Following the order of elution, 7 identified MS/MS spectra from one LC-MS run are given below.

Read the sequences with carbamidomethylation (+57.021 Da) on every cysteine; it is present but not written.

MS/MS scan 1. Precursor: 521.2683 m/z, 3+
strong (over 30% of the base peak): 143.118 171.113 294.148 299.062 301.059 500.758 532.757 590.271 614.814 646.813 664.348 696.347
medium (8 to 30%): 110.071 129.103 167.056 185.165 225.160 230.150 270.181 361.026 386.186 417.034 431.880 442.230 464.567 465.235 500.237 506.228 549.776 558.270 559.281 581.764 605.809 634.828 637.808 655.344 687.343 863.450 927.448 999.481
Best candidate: GLVLDHGARHPDM(ox)K
How sure: 99%
Share of listed intensity explained: 74%
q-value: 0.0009
Ion assignments: 143.118: a2, 532.757: y9^2, 646.813: y11^2, 696.347: y12^2, 664.348: y12-CH4SO^2, 171.113: b2, 294.148: y2, 614.814: y11-CH4SO^2, 590.271: y10^2, 500.758: y9-CH4SO^2, 464.567: y12^3, 270.181: b3, 634.828: b12^2, 558.270: y10-CH4SO^2, 230.150: y2-CH4SO, 506.228: y4, 442.230: y4-CH4SO, 129.103: y1-H2O, 637.808: y11-H2O^2, 927.448: y8, 687.343: y12-H2O^2, 110.071: imm H, 863.450: y8-CH4SO

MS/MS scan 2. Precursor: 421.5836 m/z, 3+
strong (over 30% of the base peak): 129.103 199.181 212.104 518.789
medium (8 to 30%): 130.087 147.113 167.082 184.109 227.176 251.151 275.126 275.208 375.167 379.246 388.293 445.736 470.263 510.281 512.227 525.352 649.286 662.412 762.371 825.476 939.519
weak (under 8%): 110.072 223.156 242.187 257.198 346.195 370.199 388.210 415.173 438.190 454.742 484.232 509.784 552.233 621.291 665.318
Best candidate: ILPNYHHLKK
How sure: 99%
Share of listed intensity explained: 90%
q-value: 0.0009
From protein: Dynactin subunit 6 (DCTN6, O00399)
Residues: 170-179
Organism: Homo sapiens
Ion assignments: 199.181: a2, 518.789: y8^2, 212.104: internal-PN, 129.103: y1-H2O, 147.113: y1, 227.176: b2, 275.208: y2, 525.352: y4, 251.151: internal-HL, 649.286: internal-PNYHH, 470.263: y7^2, 130.087: y1-NH3, 275.126: internal-HH, 512.227: internal-PNYH, 662.412: y5, 375.167: internal-PNY, 939.519: y7, 762.371: internal-PNYHHL, 388.293: y3, 825.476: y6, 510.281: y8-NH3^2, 379.246: internal-HLK, 184.109: internal-PN-CO, 438.190: internal-YHH, 346.195: y8^3, 110.072: imm H, 552.233: internal-NYHH, 257.198: y2-H2O, 223.156: internal-HL-CO, 415.173: internal-NYH, 242.187: internal-LK, 388.210: internal-HHL

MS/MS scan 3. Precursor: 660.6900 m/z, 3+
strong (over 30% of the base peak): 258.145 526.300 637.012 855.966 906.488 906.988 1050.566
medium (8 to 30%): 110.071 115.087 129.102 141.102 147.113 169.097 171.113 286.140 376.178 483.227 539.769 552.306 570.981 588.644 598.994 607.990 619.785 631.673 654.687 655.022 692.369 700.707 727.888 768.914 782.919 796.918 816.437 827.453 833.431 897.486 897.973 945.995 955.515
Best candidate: APTGPFKREELLDHLEK
How sure: 90%
Share of listed intensity explained: 63%
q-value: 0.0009
From protein: Tropomodulin-1 (TMOD1, P28289)
Residues: 57-73
Organism: Homo sapiens
Ion assignments: 906.988: y15^2 iso1, 906.488: y15^2, 637.012: y16^3, 855.966: y14^2, 258.145: y2-H2O, 526.300: y4, 655.022: precursor-NH3^3, 827.453: y13^2, 129.102: y1-H2O, 169.097: b2, 147.113: y1, 141.102: a2, 654.687: precursor-H2O^3, 110.071: imm H, 727.888: b13^2, 897.486: y15-H2O^2, 570.981: y14^3, 897.973: y15-NH3^2

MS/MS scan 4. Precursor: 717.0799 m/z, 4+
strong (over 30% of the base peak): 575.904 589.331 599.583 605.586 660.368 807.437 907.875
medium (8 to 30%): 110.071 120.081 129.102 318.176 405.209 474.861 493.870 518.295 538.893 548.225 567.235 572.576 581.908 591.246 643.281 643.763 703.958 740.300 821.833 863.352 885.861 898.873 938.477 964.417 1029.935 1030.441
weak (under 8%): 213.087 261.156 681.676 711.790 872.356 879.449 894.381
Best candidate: HGADVNCHQHEHGYTALMFAALSGNK
How sure: 99%
Share of listed intensity explained: 69%
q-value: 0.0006
From protein: Ankyrin repeat and MYND domain-containing protein 2 (ANKMY2, Q8IV38)
Residues: 68-93
Organism: Homo sapiens
Ion assignments: 907.875: b16^2, 605.586: b16^3, 807.437: y8, 660.368: y7, 589.331: y6, 938.477: y9, 581.908: b15^3, 964.417: b17^2, 898.873: b16-H2O^2, 548.225: b14^3, 518.295: y5, 405.209: y4, 493.870: b13^3, 643.281: b17^3, 740.300: b13^2, 120.081: imm F, 863.352: b15-H2O^2, 1030.441: b18^2 iso1, 821.833: b14^2, 110.071: imm H, 474.861: b12^3, 129.102: y1-H2O, 1029.935: b18^2, 318.176: y3, 711.790: b12^2, 261.156: y2, 872.356: b15^2

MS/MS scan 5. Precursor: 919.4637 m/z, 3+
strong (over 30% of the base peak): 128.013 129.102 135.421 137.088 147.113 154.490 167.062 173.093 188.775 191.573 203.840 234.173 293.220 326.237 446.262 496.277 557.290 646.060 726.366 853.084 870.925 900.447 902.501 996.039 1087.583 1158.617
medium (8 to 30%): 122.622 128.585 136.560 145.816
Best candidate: KKHELEM(ox)DLESLEAANQSLQADLK
How sure: 90%
Share of listed intensity explained: 37%
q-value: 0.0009
From protein: Unconventional myosin-XVIIIa (MYO18A, Q92614)
Residues: 1900-1923
Organism: Homo sapiens
Ion assignments: 129.102: b2^2, 446.262: y4, 1158.617: y11, 1087.583: y10, 870.925: b15^2, 726.366: b12-H2O^2, 902.501: y8, 557.290: y5-NH3, 147.113: y1

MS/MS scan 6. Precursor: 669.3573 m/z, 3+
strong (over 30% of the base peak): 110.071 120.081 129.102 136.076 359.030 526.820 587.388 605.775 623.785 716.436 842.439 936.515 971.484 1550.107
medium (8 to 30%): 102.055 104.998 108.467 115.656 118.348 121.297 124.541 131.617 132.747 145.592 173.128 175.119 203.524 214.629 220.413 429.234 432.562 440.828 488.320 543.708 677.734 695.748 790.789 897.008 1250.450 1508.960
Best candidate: ESLRENLEVGYEVLTVR
How sure: 90%
Share of listed intensity explained: 32%
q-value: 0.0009
From protein: Cadherin EGF LAG seven-pass G-type receptor 2 (CELSR2, Q9HCU4)
Residues: 296-312
Organism: Homo sapiens
Ion assignments: 936.515: y8, 971.484: b8, 716.436: y6, 842.439: b7, 587.388: y5, 136.076: imm Y, 175.119: y1, 488.320: y4, 102.055: a1

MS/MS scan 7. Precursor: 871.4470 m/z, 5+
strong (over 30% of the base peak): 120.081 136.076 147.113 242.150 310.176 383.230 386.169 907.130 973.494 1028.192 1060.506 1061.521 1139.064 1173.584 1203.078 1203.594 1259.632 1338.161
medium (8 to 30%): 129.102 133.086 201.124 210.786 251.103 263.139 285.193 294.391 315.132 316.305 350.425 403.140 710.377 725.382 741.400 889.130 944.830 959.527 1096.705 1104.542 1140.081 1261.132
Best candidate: GAAGEQLSFAAGLVYSLSLLQATLHRYEHALSQCSVDVYK
How sure: 90%
Share of listed intensity explained: 53%
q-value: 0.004
From protein: Dynactin subunit 1 (DCTN1, Q14203)
Residues: 644-683
Organism: Homo sapiens
Ion assignments: 136.076: imm Y, 1259.632: y21^2, 310.176: y2, 1203.078: y20^2, 973.494: y25^3, 1139.064: y19^2, 120.081: imm F, 1173.584: b13, 147.113: y1, 1060.506: b12, 242.150: internal-QL, 386.169: b5, 315.132: internal-GEQ, 251.103: internal-YS, 201.124: internal-LS, 710.377: y6, 129.102: y1-H2O, 263.139: internal-VY

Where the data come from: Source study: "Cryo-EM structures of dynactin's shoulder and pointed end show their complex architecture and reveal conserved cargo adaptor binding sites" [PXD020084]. The sample was obtained from Homo sapiens. Structural study of the dynactin complex combining cryo-EM with crosslinking mass spectrometry to build models of the shoulder and pointed end. Purified dynactin was crosslinked with BS3, digested, and crosslinked peptides were enriched by strong cation exchange and size exclusion chromatography fractionation before LC-MS/MS; crosslinks support subunit assignment. Purified dynactin crosslinked with BS3, acetone precipitated, reduced, alkylated, Lys-C/trypsin digested; crosslinks enriched by SCX or peptide SEC fractionation; nanoLC on 50 cm EASY-Spray column, Orbitrap Fusion Lumos data-dependent acquisition. Conditions of this sample: run type: fraction series; material: purified dynactin complex from brain; treatment: BS3 crosslinking; dose: 1.5 mM BS3; time: 2 hours crosslinking at 4 °C; extract: strong cation exchange crosslink enrichment; fraction: SCX fractions 24-27. Proteins were cut into peptides with trypsin. The instrument was Orbitrap Fusion Lumos.